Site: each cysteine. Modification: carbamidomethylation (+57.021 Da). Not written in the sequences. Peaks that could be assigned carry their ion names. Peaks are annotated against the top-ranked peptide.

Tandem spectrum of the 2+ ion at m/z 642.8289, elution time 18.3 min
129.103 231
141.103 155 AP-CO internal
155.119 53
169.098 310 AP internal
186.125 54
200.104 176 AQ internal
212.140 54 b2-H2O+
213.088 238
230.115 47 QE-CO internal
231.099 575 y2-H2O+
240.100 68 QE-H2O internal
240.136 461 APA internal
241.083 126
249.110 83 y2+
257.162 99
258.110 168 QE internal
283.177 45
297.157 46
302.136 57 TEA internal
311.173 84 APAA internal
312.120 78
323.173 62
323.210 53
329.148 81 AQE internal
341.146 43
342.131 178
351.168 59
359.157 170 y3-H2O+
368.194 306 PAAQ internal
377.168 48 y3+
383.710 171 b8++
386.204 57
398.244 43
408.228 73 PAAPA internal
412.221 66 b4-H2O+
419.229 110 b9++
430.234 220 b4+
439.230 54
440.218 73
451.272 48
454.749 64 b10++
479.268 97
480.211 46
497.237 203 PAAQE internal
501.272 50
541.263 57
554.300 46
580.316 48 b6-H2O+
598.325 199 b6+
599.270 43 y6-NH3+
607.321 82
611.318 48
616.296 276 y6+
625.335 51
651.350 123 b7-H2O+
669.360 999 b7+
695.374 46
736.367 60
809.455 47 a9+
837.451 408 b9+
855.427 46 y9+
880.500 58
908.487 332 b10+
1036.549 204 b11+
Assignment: KTEAPAAPAAQET (0.99)
Mods: none
Formula: C54H89N15O21
Theoretical neutral mass: 1283.6357 Da
Mass error: +5.8 ppm
Cleavages seen: 7 of 12
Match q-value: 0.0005
Protein: Brain acid soluble protein 1 (BASP1, P80723)
Location: 150-162
Species: Homo sapiens
Neutral mass: 1283.643 Da

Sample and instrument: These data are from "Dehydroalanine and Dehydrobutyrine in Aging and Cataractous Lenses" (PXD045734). Species of origin: Homo sapiens. Recorded for this sample: material: lens fiber cells; extract: urea-insoluble fraction. Digestion: trypsin. Instrument = Q Exactive; fragmentation = HCD.